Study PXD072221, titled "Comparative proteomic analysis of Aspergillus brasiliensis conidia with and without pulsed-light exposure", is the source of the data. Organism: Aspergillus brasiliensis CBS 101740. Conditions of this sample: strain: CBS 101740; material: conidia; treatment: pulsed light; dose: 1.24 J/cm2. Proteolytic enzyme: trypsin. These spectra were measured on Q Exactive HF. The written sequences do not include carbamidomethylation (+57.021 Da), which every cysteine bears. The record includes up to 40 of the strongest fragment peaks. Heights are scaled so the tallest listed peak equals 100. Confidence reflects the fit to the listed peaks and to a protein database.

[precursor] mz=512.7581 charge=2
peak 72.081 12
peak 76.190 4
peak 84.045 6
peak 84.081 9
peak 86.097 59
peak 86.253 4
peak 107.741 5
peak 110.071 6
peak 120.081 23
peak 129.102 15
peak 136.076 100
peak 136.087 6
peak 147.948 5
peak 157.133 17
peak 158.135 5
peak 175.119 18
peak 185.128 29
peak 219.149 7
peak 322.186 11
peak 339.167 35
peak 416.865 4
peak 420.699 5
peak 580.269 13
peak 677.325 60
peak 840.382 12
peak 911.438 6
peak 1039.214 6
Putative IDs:
* LAYPEEFR	99%
Modifications: none
Calculated mass: 1023.5025 Da
Matched intensity: 83%
Backbone bonds with an ion: 6 of 7
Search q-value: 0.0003
Source protein: Uncharacterized protein (ASPBRDRAFT_59294, A0A1L9U5B3)
Residues whose order the peaks leave open: none
Fragment annotation:
136.076  imm. Y
677.325  y5+
86.097  imm. L/I
339.167  y5++
185.128  b2+
120.081  imm. F
175.119  y1+
157.133  a2+
580.269  y4+
840.382  y6+
322.186  y2+
911.438  y7+
84.045  imm. E-H2O
420.699  y6++
158.135  a2+ isotope